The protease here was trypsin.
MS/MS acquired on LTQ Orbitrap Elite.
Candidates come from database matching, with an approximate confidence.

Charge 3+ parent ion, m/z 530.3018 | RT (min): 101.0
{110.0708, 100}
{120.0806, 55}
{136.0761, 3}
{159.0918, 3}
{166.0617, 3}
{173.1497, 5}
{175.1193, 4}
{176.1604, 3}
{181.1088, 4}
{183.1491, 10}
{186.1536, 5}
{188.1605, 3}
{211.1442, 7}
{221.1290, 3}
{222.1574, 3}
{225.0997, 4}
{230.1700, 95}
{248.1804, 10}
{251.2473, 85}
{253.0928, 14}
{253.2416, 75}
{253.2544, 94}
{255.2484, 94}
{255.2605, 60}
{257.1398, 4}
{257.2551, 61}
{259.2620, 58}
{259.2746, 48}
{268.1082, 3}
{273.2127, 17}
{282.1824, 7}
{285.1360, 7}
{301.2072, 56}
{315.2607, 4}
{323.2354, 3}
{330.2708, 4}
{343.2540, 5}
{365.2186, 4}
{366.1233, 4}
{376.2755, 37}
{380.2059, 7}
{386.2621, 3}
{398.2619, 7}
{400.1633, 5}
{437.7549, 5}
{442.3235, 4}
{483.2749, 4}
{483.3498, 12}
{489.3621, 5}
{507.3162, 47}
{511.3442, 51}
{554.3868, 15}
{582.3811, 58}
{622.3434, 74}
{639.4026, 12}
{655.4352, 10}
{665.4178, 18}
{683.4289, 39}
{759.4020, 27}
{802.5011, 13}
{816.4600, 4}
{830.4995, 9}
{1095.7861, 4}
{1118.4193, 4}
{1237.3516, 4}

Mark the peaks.
- immonium H, 110.0708
- intact tag, 230.1700
- y3, 622.3434
- b4, 582.3811
- b1, 301.2072
- immonium F, 120.0806
- b3, 511.3442
- y2, 507.3162
- b5, 683.4289
- y1, 376.2755
- y4, 759.4020
- b5-H2O, 665.4178
- a1, 273.2127
- a4, 554.3868
- int. HD, 253.0928
- a6, 802.5011
- a3, 483.3498
- a5, 655.4352
- int. PL-CO, 183.1491
- b6, 830.4995
- y4(2+), 380.2059
- int. PL, 211.1442
- int. FH, 285.1360
- int. PLA, 282.1824
- b2, 398.2619
- int. FHD, 400.1633
- int. HD-CO, 225.0997
- int. FH-CO, 257.1398

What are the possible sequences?
[TMT6plex]-APLATFHDMK[TMT6plex]
Probability correct: 99%

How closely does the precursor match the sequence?
Error -0.8 ppm vs. calculated m/z 530.3022.

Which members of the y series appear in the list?
y1, y2, y3 and y4.

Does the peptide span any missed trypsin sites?
No, none.